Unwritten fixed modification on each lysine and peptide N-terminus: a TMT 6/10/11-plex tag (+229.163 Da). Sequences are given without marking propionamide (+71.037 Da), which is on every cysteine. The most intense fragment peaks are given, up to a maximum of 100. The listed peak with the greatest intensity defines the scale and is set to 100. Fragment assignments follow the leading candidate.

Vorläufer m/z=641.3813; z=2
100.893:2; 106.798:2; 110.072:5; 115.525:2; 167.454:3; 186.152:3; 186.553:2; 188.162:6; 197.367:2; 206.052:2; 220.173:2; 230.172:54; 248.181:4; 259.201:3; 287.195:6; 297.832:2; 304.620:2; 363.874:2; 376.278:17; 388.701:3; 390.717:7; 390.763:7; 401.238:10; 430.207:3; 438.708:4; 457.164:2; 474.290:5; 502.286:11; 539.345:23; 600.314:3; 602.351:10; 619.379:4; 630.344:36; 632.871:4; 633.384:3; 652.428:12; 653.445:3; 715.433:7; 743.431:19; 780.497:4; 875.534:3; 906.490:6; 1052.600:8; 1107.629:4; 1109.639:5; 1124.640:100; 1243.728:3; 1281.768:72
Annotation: 376.278 -> y1; 539.345 -> y2; 652.428 -> y3; 780.497 -> y4; 287.195 -> b1; 401.238 -> b2; 502.286 -> b3; 630.344 -> b4; 743.431 -> b5; 906.490 -> b6; 259.201 -> a1; 474.290 -> a3; 602.351 -> a4; 715.433 -> a5; 632.871 -> p-NH3²⁺; 1281.768 -> p; 230.172 -> whole tag
Call: GNTQIYK
Match probability: 0.99
Formula: C52[13C]8H98N12[15N]2O16; Theoretical neutral mass: 1280.7494 Da; Error: -1.1 ppm; Bonds covered: 6 of 6; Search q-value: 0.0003; Protein match: Leucine-rich glioma-inactivated protein 1 (Lgi1, Q9JIA1); Position in protein: 543-549; Order not fixed by the main ion series: none

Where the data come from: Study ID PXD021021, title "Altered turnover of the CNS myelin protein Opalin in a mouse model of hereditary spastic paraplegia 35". Organism(s): Mus musculus. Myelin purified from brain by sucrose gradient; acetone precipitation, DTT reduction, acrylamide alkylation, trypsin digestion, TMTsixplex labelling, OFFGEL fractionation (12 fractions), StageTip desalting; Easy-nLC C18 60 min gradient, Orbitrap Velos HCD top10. Proteins were subjected to digestion with trypsin. Tandem mass spectra were obtained on LTQ Orbitrap Velos. Processing: isotope clusters collapsed and converted to charge 1; other peaks left as measured.